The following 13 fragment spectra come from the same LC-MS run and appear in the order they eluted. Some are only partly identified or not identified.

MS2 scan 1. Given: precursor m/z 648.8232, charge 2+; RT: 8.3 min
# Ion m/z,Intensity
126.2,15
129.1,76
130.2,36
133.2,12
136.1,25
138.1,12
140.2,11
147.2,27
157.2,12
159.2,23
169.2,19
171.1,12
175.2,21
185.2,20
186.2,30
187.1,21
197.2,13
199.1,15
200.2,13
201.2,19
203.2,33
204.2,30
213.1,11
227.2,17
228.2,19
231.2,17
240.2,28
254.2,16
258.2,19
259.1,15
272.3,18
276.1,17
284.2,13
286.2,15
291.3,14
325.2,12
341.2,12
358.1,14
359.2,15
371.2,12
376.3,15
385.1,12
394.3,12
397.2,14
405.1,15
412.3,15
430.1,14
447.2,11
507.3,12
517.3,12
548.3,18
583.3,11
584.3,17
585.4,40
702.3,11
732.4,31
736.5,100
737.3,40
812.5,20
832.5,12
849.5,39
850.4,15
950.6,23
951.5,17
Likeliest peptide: ASSTTISTTASNR
Conf.: 90%
Also possible: none close
Explained peaks: y7 736.5 | y7 M+1 737.3 | y8 849.5 | y9 950.6 | b2 159.2 | y1 175.2 | b3-H2O 228.2 | y5 548.3 | y9 M+1 951.5 | y8 M+1 850.4 | y3 376.3 | y6++ 325.2 | y1-H2O 157.2 | b9-H2O or y8-NH3 832.5 | y4 447.2

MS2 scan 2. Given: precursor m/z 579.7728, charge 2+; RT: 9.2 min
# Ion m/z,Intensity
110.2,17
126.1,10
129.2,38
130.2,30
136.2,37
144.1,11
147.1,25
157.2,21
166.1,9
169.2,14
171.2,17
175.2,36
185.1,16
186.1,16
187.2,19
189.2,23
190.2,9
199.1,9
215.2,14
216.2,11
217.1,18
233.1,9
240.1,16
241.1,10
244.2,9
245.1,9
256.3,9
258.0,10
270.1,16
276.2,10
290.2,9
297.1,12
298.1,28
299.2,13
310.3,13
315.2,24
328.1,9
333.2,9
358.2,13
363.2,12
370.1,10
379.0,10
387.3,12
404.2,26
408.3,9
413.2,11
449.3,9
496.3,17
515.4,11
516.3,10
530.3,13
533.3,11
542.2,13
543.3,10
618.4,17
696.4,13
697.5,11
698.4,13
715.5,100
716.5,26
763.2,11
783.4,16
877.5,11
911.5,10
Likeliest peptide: EGEQPTLNDR
Conf.: 98%
Also possible: none close
Explained peaks: y6 715.5 | y1 175.2 | b3-H2O 298.1 | y6 M+1 716.5 | y3 404.2 | y1-H2O 157.2 | b2 187.2 | y5 618.4 | b2-H2O 169.2 | y6++ 358.2 | y3-NH3 387.3 | y9++ 515.4 | y2 290.2

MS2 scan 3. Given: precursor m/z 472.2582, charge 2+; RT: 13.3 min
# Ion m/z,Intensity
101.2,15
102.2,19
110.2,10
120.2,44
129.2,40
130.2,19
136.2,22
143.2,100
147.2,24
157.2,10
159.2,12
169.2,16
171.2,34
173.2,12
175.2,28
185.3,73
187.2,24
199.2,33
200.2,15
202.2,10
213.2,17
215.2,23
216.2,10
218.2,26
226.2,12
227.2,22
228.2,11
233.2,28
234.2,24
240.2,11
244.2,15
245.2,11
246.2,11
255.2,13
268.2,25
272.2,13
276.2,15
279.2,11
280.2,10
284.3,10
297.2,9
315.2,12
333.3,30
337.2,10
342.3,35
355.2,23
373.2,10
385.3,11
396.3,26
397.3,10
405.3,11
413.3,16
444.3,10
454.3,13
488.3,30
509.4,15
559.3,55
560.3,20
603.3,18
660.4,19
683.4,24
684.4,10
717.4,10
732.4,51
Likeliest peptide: GILTPEDAK
Conf.: 90%
Also possible: none close
Explained peaks: a2 143.2 | y5 559.3 | y1-H2O 129.2 | b2 171.2 | y3 333.3 | y2 218.2 | y1 147.2 | y5 M+1 560.3 | y6 660.4 | y3-H2O 315.2 | b4 385.3 | b3 284.3

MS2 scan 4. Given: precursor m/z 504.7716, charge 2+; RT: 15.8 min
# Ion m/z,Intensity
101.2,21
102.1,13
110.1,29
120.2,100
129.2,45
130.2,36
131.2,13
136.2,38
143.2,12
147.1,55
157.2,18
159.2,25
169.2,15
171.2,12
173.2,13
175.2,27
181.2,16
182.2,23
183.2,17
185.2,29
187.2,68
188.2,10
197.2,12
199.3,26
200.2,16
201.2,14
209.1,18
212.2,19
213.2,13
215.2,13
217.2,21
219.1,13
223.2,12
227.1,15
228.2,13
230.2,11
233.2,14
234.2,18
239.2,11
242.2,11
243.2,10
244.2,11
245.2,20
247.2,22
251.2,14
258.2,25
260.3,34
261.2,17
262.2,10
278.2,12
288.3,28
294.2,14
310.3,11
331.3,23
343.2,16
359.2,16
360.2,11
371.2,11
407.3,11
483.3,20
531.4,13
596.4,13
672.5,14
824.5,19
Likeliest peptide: ESFNSIALK
Conf.: 80%
Also possible: something unlisted 20%
Explained peaks: F immonium 120.2 | y1 147.1 | y1-H2O 129.2 | y2 260.3 | y3 331.3 | b2 217.2 | y5 531.4 | y2-H2O 242.2

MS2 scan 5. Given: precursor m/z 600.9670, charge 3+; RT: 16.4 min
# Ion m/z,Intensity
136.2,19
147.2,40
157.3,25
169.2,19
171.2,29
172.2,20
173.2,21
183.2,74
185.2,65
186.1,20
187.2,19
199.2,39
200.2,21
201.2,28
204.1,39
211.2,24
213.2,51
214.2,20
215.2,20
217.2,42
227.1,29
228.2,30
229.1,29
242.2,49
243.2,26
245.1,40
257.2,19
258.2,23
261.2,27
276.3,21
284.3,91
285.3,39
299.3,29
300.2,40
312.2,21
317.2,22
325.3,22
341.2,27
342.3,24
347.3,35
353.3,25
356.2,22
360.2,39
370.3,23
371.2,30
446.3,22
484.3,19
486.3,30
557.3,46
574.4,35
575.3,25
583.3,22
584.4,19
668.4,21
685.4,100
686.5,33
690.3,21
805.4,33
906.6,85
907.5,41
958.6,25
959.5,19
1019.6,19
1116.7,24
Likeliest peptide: KIDEAQPLTDDEVAEK
Conf.: 99%
Also possible: none close
Explained peaks: b6 685.4 | y8 906.6 | b2 242.2 | b5 557.3 | y8 M+1 907.5 | y1 147.2 | y3 347.3 | y7 805.4 | b6 M+1 686.5 | b4 486.3 | y5 575.3 | y10 1116.7 | y2-H2O 258.2 | y4 446.3 | y6 690.3 | y2 276.3 | b6-NH3 668.4 | y9 1019.6

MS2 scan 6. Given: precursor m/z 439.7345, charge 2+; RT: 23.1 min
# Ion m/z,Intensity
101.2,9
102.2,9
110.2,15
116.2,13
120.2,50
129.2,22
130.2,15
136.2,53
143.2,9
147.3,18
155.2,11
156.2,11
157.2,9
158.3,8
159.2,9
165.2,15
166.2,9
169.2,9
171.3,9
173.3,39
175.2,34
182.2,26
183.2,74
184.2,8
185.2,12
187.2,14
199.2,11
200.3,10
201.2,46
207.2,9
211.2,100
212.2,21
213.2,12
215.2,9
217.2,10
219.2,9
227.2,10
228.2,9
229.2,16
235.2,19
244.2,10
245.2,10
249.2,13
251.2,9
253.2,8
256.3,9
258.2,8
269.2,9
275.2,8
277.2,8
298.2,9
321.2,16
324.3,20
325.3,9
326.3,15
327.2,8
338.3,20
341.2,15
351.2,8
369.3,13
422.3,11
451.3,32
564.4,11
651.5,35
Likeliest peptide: no peptide assigned

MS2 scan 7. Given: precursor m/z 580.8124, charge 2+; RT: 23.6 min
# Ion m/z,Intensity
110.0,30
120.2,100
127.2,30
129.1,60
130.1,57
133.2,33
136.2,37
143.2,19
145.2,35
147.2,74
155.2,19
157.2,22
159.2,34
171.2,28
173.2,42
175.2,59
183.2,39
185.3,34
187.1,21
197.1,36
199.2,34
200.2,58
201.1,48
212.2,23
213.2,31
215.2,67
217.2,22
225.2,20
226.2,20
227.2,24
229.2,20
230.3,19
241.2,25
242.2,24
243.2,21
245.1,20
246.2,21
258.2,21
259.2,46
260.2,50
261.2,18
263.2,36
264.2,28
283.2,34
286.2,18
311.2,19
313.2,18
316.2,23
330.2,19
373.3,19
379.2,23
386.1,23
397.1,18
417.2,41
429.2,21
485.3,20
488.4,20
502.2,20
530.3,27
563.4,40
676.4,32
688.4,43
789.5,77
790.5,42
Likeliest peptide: GSNITAEDIIK
Conf.: 99%
Also possible: none close
Explained peaks: y7 789.5 | y1 147.2 | y2 260.2 | b3 259.2 | y6 688.4 | y7 M+1 790.5 | b2 145.2 | b2-H2O 127.2 | b3-H2O 241.2 | y4 488.4 | y3 373.3

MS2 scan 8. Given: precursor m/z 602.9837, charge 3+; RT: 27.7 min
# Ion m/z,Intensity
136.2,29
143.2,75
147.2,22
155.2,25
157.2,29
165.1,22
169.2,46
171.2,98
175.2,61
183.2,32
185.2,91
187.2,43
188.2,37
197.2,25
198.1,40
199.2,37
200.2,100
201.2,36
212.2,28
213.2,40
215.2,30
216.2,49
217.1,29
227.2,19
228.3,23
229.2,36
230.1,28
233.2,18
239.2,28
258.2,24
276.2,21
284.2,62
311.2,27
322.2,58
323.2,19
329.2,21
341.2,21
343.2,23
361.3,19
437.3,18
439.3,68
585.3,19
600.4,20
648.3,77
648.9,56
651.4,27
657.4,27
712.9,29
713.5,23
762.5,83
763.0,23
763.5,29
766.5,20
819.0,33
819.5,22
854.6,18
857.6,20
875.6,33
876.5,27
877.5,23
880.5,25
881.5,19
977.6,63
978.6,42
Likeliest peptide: VALVEPVYERPDTYR
Conf.: 98%
Also possible: none close
Explained peaks: b2 171.2 | y12++ 762.5 | y10++ 648.3 | a2 143.2 | y3 439.3 | b3 284.2 | y1 175.2 | y13++ 819.0 | Y immonium 136.2 | y1-H2O 157.2 | y11++ 712.9 | y5 651.4 | y14++ 854.6

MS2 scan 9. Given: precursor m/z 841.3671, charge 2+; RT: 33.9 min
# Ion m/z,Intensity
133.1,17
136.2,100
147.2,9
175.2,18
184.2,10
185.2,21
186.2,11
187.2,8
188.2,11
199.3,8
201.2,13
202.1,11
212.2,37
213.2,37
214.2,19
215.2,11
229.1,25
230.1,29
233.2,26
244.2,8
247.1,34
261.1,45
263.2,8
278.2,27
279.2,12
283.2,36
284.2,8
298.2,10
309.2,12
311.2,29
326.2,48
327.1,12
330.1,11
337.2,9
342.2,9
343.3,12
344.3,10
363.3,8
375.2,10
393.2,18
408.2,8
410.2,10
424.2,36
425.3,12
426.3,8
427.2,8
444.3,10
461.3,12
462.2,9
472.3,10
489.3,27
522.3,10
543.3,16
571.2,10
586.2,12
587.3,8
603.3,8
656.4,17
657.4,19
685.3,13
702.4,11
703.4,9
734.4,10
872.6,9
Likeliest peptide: VNPNNYPYYFYNN
Conf.: 95%
Also possible: none close
Explained peaks: Y immonium 136.2 | a3 283.2 | y2 247.1 | b3 311.2 | y2-NH3 230.1 | y2-H2O 229.1 | y3-NH3 393.2 | y1 133.1 | b6-NH3 685.3 | b6 or y5-H2O 702.4 | y3 410.2 | b5-NH3 522.3 | b4-NH3 408.2

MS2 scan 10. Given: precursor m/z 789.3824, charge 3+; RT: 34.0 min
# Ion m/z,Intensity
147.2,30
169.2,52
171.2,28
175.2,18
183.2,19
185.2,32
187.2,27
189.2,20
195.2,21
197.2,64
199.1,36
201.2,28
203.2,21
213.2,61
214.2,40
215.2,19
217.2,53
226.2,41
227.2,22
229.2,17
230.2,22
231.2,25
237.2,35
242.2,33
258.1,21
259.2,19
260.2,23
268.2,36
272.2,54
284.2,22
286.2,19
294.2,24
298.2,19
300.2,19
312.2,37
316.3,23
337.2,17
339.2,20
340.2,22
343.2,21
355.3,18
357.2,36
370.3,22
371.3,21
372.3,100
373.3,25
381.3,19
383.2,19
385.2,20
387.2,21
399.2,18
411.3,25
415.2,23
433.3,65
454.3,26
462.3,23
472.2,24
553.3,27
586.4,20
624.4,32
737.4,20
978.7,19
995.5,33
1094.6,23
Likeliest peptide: ETVSESEVEDDPLNHVTLPQK
Conf.: 85%
Also possible: something unlisted 15%
Explained peaks: y3 372.3 | b2-H2O 213.2 | b3-H2O 312.2 | y1 147.2 | b10++ 553.3 | b2 231.2 | y3 M+1 373.3 | a2 203.2 | y2-NH3 258.1 | y5 586.4 | y10+++ 383.2 | y3-NH3 355.3 | b4-H2O 399.2

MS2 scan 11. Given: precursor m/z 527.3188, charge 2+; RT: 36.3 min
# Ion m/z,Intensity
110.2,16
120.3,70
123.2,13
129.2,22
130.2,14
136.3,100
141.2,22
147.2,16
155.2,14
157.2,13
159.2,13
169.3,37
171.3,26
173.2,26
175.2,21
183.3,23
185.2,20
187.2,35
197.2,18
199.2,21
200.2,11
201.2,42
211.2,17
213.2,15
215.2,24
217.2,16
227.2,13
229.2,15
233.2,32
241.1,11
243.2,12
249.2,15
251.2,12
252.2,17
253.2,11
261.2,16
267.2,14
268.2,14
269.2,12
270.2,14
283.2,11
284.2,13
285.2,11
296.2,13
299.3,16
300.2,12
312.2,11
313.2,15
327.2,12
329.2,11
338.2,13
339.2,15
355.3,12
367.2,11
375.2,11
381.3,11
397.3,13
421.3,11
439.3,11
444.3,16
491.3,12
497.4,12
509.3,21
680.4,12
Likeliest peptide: unidentified

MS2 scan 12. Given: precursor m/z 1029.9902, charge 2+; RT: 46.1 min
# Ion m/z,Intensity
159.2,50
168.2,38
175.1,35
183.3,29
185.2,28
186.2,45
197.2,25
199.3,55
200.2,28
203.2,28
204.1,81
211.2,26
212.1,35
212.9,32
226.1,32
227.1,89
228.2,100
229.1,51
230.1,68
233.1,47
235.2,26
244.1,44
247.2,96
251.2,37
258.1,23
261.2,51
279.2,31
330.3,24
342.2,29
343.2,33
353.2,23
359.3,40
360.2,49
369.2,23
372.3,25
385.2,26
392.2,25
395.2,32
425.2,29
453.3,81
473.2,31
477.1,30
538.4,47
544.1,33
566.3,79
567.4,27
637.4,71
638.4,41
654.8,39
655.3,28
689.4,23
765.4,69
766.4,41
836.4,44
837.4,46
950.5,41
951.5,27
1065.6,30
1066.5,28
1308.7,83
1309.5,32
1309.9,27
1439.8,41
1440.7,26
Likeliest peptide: not identified

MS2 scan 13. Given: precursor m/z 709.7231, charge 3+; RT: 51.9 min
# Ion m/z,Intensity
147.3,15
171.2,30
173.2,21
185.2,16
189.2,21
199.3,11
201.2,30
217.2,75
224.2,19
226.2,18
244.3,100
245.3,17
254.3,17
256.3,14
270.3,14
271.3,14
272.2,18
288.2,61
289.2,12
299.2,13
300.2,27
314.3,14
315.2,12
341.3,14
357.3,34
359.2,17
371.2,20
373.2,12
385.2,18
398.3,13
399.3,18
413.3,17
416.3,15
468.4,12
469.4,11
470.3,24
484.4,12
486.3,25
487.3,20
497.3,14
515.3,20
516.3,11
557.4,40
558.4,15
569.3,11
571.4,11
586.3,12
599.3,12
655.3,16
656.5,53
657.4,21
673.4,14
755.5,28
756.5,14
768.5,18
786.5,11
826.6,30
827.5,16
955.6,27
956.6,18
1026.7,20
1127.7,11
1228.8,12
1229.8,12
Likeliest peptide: unassigned

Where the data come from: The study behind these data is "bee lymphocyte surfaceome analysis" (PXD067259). The sample was prepared from Apis mellifera. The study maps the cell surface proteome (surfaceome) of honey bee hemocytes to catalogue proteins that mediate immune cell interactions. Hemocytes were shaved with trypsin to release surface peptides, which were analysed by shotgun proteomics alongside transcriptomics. The sample was digested using trypsin. Measured on Orbitrap Exploris 240 (HCD). Low-resolution MS/MS; allow 0.5 m/z on fragment masses.